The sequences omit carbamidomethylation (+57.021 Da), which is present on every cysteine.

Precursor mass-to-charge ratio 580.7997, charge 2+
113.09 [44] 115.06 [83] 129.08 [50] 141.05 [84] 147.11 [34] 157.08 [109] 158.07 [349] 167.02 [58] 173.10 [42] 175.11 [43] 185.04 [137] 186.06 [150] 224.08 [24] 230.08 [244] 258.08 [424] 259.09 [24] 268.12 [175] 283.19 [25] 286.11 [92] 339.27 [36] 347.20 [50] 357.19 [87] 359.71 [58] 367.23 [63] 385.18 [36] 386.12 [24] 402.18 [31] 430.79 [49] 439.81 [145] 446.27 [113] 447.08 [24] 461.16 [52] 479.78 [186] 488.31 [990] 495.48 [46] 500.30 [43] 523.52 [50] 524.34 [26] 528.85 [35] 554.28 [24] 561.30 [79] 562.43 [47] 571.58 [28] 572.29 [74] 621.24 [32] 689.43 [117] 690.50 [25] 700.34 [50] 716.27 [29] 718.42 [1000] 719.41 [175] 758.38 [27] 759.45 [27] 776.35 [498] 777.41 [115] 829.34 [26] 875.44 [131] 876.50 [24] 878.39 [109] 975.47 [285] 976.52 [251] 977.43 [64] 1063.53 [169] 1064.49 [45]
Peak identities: {"a2 or y1-H2O": 157.08, "y1-NH3": 158.07, "b2-H2O": 167.02, "y1": 175.11, "b2": 185.04, "a3": 258.08, "b3-H2O": 268.12, "b3": 286.11, "y3": 347.20, "a4": 357.19, "b4-H2O": 367.23, "b4": 385.18, "y4": 446.27, "y4 isotope": 447.08, "y9-H2O^2": 479.78, "y5": 561.30, "y6": 689.43, "y6 isotope": 690.50, "y7-H2O": 758.38, "y7": 776.35, "y7 isotope": 777.41, "y8": 875.44, "y8 isotope": 876.50, "y9": 976.52, "y9 isotope": 977.43, "y10": 1063.53, "y10 isotope": 1064.49}
Putative peptide: PSTVSQDVTAR (99%)
Formula: C47H81N15O19; Matched intensity: 45%; Backbone bonds with an ion: 9 of 10; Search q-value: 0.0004; Protein match: Dyp-type peroxidase (HKX05_05135, A0A7Y7QZ37); Residues: 2-12; Precursor neutral mass: 1159.585 Da; Residues whose order the peaks leave open: T9-A10

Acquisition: Organisms in this study: Rhizobium sp. Leaf68 and Sphingomonas sp. Leaf257. Digestion enzyme: trypsin. The spectra come from Orbitrap Fusion, and fragmentation was by HCD. Fragments were measured at unit resolution, so match them within 0.5 m/z.